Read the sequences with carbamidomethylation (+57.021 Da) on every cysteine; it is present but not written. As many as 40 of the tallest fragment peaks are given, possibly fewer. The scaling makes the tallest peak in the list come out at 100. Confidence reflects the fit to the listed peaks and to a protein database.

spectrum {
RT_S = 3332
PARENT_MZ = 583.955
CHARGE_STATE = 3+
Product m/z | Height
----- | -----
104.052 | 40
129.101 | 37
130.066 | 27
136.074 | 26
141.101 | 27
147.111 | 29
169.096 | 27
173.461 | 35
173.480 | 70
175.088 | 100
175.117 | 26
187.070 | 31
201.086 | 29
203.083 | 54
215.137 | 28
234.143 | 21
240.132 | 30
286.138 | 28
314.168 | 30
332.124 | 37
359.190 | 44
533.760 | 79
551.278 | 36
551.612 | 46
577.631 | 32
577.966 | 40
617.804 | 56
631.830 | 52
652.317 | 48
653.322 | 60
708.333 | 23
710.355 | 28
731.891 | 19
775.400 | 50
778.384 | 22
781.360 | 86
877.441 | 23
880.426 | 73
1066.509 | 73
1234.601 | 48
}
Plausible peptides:
- MAEIAPAPGKDFYPDK [0.90]
Molecular formula: C80H120N18O24S
Calculated monoisotopic mass: 1748.8444 Da
Explained intensity: 46%
Cleavages seen: 7 of 15
Residues whose order the peaks leave open: M1-A2, P6-A7, P8-Y13, P14-D15
What each peak is: 104.05 (imm M); 129.10 (y1-H2O); 136.07 (imm Y); 147.11 (y1); 175.09 (a2); 203.08 (b2); 240.13 (APA internal); 314.17 (AEI internal); 332.12 (b3); 359.19 (y3); 533.76 (y9^2); 617.80 (y11^2); 653.32 (y12^2); 708.33 (PGKDFY internal); 1066.51 (y9); 1234.60 (y11)

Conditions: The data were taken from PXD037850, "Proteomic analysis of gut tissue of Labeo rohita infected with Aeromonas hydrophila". Sample from Labeo rohita. Proteins were cut into peptides with trypsin. How were the spectra acquired? On Orbitrap Fusion, using HCD.